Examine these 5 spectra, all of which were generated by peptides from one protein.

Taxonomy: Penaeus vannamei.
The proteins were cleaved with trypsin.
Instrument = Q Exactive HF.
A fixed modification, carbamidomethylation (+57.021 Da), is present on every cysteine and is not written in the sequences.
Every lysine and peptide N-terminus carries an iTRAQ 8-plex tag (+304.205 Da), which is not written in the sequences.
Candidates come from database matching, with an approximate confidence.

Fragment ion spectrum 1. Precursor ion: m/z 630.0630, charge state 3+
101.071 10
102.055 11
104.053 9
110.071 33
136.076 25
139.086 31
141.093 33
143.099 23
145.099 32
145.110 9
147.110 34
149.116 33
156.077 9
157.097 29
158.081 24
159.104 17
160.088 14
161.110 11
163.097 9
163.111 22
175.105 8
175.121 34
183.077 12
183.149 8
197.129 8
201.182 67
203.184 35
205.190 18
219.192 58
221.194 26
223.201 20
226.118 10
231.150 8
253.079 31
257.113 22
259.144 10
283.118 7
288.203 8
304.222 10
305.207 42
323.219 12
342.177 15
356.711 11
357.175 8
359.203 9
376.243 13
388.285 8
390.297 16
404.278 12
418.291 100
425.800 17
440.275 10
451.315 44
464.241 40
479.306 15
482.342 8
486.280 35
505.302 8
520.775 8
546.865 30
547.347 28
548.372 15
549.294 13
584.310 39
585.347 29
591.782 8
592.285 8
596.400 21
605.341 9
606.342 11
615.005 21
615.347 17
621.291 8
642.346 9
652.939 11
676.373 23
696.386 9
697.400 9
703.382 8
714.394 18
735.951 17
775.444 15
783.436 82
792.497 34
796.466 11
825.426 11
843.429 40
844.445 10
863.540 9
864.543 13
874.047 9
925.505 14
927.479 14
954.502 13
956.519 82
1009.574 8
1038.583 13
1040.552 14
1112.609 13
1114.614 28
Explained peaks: 418.291 b1 | 584.310 y5 | 175.121 y1 | 546.865 b4^2 | 596.400 b5^2 | 425.800 b2^2 | 735.951 y10^2 | 390.297 a1 | 342.177 y3-NH3 | 925.505 y8 | 1038.583 y9 | 796.466 y7 | 102.055 E immonium | 652.939 b6^2 | 101.071 Q immonium | 359.203 y3 | 697.400 y6 | 482.342 b3^2
Possible sequences: {"IKLEVIPQPSR": 0.99}

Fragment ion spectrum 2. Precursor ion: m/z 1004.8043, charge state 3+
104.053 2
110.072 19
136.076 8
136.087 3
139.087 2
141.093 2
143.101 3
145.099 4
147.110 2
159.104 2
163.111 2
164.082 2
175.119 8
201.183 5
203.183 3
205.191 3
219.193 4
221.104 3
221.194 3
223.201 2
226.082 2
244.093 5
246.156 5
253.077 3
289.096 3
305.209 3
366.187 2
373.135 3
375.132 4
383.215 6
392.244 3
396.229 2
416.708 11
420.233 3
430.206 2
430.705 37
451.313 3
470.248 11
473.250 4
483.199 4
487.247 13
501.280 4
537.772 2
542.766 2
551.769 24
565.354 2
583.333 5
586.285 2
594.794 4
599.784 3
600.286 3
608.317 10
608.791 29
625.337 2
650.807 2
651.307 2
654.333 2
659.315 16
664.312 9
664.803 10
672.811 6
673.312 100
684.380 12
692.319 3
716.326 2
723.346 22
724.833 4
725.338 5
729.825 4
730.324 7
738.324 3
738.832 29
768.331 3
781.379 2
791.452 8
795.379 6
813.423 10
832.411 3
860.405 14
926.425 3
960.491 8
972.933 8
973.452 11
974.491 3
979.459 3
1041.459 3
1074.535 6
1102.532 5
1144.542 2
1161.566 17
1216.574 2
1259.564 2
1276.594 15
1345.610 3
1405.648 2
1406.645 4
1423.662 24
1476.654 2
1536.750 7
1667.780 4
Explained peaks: 673.312 b9^2 | 430.705 b5^2 | 738.832 b10^2 | 608.791 b8^2 | 551.769 b7^2 | 1423.662 y12 | 723.346 b4 | 110.072 H immonium | 1161.566 y10 | 1276.594 y11 | 860.405 b5 | 487.247 b6^2 | 684.380 y6 | 470.248 y4 | 608.317 b3 | 664.803 b9-NH3^2 | 813.423 y7 | 664.312 b9-H2O^2 | 175.119 y1 | 960.491 y8 | 1536.750 y13 | 730.324 b10-NH3^2 | 795.379 b11^2 | 1074.535 y9 | 383.215 y3 | 1102.532 b7 | 246.156 y2 | 583.333 y5 | 244.093 internal EN | 375.132 internal NEM | 729.825 b10-H2O^2 | 1406.645 y12-NH3 | 1667.780 y14 | 1345.610 b9 | 392.244 b1 | 373.135 internal ENE | 600.286 b8-H2O^2 M+1 | 926.425 b13^2 | 832.411 a5 | 599.784 b8-H2O^2 | 1259.564 y11-NH3 | 537.772 y9^2 | 1405.648 y12-H2O | 1144.542 y10-NH3 | 104.053 M immonium | 542.766 b7-H2O^2 | 226.082 internal EN-H2O | 1476.654 b10 | 366.187 y3-NH3 | 1216.574 b8
Possible sequences: {"STDDHLENEMIFDSNFETLSHAR": 0.99}

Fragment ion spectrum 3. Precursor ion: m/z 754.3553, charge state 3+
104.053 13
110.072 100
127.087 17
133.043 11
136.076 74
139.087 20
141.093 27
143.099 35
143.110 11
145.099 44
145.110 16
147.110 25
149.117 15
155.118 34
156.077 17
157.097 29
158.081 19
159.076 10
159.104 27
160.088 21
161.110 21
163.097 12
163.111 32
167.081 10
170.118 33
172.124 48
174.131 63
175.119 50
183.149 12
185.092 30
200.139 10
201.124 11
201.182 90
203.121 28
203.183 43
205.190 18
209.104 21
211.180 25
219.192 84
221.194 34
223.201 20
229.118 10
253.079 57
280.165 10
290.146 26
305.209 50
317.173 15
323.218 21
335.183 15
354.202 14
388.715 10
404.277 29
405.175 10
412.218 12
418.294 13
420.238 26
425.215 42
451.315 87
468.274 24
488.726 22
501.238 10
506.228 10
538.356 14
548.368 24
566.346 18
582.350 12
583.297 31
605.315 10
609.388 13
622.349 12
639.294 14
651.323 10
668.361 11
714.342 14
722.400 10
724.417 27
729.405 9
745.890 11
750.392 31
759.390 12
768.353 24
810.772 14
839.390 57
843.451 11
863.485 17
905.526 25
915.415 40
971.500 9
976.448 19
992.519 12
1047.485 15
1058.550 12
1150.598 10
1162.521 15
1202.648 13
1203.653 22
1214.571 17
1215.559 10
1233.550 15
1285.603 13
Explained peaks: 110.072 H immonium | 136.076 Y immonium | 839.390 y7 | 175.119 y1 | 425.215 y3 | 915.415 b5 | 583.297 b2 | 468.274 b1 | 768.353 y6 | 488.726 y8^2 | 976.448 y8 | 1214.571 b8 | 1162.521 y10 | 1047.485 y9 | 1233.550 y11 | 714.342 b3 | 1285.603 b9 | 104.053 M immonium
Possible sequences: {"YDMSNIADAHAEVDYSR": 0.99}

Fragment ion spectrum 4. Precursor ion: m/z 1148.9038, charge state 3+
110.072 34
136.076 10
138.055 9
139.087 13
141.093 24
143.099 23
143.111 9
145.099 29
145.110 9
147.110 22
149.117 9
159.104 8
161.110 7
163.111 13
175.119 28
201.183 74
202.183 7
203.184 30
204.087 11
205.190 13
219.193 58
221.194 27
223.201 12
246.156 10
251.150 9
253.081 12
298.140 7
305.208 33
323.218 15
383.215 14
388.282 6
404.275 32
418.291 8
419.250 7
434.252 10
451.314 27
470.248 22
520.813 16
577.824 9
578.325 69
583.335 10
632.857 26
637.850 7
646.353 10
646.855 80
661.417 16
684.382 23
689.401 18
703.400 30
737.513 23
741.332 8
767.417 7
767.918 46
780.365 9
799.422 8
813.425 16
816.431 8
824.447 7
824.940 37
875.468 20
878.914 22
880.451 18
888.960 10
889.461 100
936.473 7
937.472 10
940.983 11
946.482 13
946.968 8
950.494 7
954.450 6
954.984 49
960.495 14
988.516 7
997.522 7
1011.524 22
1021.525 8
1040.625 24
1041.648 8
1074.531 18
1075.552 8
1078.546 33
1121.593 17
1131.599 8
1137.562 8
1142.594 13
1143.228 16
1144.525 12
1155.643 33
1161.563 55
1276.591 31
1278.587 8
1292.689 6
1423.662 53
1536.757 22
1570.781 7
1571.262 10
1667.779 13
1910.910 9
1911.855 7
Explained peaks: 889.461 b10^2 | 646.855 b6^2 | 578.325 b5^2 | 1161.563 y10 | 1423.662 y12 | 954.984 b11^2 | 767.918 b8^2 | 824.940 b9^2 | 110.072 H immonium | 1155.643 b5 | 1276.591 y11 | 703.400 b7^2 | 175.119 y1 | 1040.625 b4 | 684.382 y6 | 737.513 b1 | 470.248 y4 | 1536.757 y13 | 1011.524 b12^2 | 880.451 b10-H2O^2 | 1074.531 y9 | 1143.228 precursor-NH3^3 | 520.813 b4^2 | 813.425 y7 | 383.215 y3 | 960.495 y8 | 946.482 b11-NH3^2 | 1667.779 y14 | 1144.525 y10-NH3 | 246.156 y2 | 583.335 y5 | 251.150 internal HL | 816.431 b9-NH3^2 | 637.850 b6-H2O^2 | 1292.689 b6
Possible sequences: {"KSTDDHLENEMIFDSNFETLSHAR": 0.99}

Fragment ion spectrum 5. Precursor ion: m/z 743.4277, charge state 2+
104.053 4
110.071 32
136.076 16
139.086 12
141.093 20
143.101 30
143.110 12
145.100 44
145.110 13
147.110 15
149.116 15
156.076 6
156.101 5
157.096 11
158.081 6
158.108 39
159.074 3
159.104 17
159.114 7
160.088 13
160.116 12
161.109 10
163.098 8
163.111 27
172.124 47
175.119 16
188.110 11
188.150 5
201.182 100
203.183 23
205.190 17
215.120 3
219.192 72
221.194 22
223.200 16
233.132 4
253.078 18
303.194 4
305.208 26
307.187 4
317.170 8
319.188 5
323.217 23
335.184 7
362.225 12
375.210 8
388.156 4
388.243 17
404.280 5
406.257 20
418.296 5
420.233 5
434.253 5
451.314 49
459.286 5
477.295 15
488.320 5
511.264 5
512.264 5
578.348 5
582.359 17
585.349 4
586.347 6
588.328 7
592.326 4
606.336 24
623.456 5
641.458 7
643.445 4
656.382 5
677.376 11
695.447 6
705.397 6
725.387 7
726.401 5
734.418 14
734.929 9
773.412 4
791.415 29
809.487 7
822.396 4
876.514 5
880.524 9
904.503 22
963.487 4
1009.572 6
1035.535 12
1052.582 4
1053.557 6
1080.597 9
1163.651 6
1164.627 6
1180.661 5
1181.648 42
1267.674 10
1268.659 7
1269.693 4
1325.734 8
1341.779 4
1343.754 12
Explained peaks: 451.314 y1 | 791.415 b5 | 606.336 b3 | 904.503 b6 | 406.257 b1 | 582.359 y2 | 477.295 b2 | 734.418 precursor-H2O^2 | 1035.535 b7 | 677.376 b4 | 734.929 precursor-NH3^2 | 880.524 y5 | 1080.597 y7 | 809.487 y4 | 588.328 b3-H2O | 695.447 y3 | 1009.572 y6 | 459.286 b2-H2O | 578.348 a3 | 773.412 b5-H2O | 104.053 M immonium
Possible sequences: {"TAEANLMK": 0.99}

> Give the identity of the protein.
Beta-1,3-glucan binding protein (C7M84_011250, A0A423T1V1).